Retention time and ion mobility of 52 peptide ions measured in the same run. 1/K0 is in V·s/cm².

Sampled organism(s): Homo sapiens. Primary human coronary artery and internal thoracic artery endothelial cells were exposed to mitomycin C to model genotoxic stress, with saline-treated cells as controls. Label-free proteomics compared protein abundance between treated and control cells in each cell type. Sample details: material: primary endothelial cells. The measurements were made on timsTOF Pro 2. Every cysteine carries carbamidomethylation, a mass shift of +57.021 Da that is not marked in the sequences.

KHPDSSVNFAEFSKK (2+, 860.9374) RT 16.2 min; 1/K0 = 1.052
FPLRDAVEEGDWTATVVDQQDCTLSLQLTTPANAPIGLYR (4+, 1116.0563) RT 59.7 min; 1/K0 = 1.112
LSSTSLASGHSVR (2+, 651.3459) RT 10.9 min; 1/K0 = 0.994
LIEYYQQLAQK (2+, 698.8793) RT 29.1 min; 1/K0 = 0.998
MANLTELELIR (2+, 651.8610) RT 48.5 min; 1/K0 = 0.945
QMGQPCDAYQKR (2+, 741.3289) RT 8.6 min; 1/K0 = 0.970
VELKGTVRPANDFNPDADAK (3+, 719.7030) RT 19.7 min; 1/K0 = 0.908
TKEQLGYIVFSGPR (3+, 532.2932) RT 35.2 min; 1/K0 = 0.841
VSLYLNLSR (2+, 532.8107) RT 37.3 min; 1/K0 = 0.865
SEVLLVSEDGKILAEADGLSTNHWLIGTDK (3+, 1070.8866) RT 56.4 min; 1/K0 = 1.244
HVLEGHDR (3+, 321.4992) RT 5.0 min; 1/K0 = 0.669
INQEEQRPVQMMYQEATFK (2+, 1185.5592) RT 33.0 min; 1/K0 = 1.279
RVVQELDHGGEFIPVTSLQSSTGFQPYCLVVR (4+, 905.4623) RT 54.5 min; 1/K0 = 1.071
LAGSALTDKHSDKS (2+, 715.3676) RT 7.4 min; 1/K0 = 1.004
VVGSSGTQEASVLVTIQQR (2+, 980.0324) RT 34.1 min; 1/K0 = 1.137
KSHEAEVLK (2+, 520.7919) RT 6.1 min; 1/K0 = 0.856
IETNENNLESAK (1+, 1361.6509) RT 10.4 min; 1/K0 = 1.547
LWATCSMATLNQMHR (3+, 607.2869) RT 22.7 min; 1/K0 = 0.878
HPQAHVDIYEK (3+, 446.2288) RT 9.9 min; 1/K0 = 0.793
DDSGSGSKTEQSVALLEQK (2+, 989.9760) RT 21.0 min; 1/K0 = 1.169
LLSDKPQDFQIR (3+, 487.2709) RT 25.8 min; 1/K0 = 0.822
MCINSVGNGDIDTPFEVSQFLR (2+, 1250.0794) RT 59.0 min; 1/K0 = 1.280
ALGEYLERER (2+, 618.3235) RT 17.7 min; 1/K0 = 0.950
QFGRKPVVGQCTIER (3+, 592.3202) RT 12.9 min; 1/K0 = 0.854
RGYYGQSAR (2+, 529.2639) RT 6.2 min; 1/K0 = 0.846
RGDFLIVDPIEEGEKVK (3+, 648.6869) RT 39.2 min; 1/K0 = 0.938
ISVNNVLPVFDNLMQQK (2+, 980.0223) RT 60.4 min; 1/K0 = 1.152
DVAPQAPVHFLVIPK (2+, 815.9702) RT 47.3 min; 1/K0 = 1.100
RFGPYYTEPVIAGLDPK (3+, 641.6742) RT 43.1 min; 1/K0 = 0.933
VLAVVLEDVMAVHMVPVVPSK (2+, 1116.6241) RT 61.2 min; 1/K0 = 1.361
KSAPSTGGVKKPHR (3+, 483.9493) RT 5.3 min; 1/K0 = 0.794
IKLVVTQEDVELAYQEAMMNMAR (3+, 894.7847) RT 59.3 min; 1/K0 = 1.102
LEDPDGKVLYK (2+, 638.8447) RT 15.9 min; 1/K0 = 0.936
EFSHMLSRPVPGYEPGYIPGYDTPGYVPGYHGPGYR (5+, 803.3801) RT 44.6 min; 1/K0 = 1.035
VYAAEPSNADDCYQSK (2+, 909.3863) RT 12.1 min; 1/K0 = 1.072
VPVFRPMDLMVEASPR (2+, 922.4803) RT 50.8 min; 1/K0 = 1.098
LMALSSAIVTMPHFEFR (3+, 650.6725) RT 58.0 min; 1/K0 = 0.926
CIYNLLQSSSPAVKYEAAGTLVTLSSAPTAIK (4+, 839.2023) RT 56.9 min; 1/K0 = 1.096
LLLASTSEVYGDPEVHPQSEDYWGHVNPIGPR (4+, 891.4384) RT 47.9 min; 1/K0 = 1.056
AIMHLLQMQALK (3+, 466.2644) RT 40.8 min; 1/K0 = 0.739
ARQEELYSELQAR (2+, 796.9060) RT 20.3 min; 1/K0 = 1.047
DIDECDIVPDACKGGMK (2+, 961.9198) RT 25.6 min; 1/K0 = 1.105
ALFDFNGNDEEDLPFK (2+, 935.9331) RT 54.7 min; 1/K0 = 1.116
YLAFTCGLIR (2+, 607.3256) RT 45.6 min; 1/K0 = 0.909
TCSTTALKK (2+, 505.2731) RT 6.0 min; 1/K0 = 0.837
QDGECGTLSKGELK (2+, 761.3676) RT 10.4 min; 1/K0 = 1.019
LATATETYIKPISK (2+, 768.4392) RT 22.1 min; 1/K0 = 1.071
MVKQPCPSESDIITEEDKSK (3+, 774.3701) RT 17.3 min; 1/K0 = 0.986
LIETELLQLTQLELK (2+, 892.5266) RT 61.0 min; 1/K0 = 1.154
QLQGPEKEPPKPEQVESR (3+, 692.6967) RT 11.4 min; 1/K0 = 0.917
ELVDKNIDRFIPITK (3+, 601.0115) RT 39.1 min; 1/K0 = 0.851
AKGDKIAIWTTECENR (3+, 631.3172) RT 19.8 min; 1/K0 = 0.825